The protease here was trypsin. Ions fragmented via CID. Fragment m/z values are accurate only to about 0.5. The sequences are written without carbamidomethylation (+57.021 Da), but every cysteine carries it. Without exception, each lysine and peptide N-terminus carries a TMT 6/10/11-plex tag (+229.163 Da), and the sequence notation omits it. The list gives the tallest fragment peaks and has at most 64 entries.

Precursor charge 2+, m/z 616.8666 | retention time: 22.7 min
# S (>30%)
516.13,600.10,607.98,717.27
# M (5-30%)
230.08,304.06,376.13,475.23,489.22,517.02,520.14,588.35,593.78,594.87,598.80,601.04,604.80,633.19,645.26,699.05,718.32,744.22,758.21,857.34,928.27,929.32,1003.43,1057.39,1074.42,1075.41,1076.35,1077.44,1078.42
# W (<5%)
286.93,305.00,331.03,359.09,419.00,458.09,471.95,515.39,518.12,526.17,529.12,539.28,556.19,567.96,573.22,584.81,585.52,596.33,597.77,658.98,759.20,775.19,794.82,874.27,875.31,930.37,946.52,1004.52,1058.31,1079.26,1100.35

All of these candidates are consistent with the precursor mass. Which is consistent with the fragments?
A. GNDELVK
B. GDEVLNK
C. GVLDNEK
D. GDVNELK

A, sequence GNDELVK. For the b and y ions, the match counts are 11 for A, 4 for B, 4 for C and 6 for D.

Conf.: 0.95
Assigned peaks: 286.93 b1; 376.13 y1; 475.23 y2; 516.13 b3; 517.02 b3 isotope; 588.35 y3; 607.98 parent-H2O++; 645.26 b4; 717.27 y4; 718.32 y4 isotope; 758.21 b5; 759.20 b5 isotope; 857.34 b6; 929.32 y6-NH3; 930.37 y6-NH3 isotope; 946.52 y6